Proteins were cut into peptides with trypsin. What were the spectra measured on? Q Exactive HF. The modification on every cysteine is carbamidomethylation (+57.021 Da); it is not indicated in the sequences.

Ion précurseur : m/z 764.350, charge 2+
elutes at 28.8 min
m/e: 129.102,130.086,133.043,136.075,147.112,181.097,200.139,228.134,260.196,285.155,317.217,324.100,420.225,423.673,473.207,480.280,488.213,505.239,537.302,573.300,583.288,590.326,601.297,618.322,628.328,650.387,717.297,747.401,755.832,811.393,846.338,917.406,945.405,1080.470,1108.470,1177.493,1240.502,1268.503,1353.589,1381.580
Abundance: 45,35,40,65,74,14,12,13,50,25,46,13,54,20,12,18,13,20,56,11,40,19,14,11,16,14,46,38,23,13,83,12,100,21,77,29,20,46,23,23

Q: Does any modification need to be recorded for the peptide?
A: None to report.

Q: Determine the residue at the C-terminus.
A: K = lysine.

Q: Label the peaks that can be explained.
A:
- y1-H2O, 129.102
- y1-NH3, 130.086
- C(cam) immonium, 133.043
- Y immonium, 136.075
- y1, 147.112
- y2, 260.196
- int. YC, 324.100
- y3, 420.225
- b7++, 423.673
- b8++, 473.207
- y4, 583.288
- b6, 717.297
- precursor-NH3++, 755.832
- y6, 811.393
- b7, 846.338
- a8, 917.406
- b8, 945.405
- a9, 1080.470
- b9, 1108.470
- a10, 1240.502
- b10, 1268.503
- a11, 1353.589
- b11, 1381.580

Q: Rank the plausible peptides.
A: RMEANDEVYCLK
Reliability: very strong

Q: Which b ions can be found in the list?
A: b6, b7, b8, b9, b10 and b11.

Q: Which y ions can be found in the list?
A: y1, y2, y3, y4 and y6.

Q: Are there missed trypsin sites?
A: The number of missed sites is 1: after R1.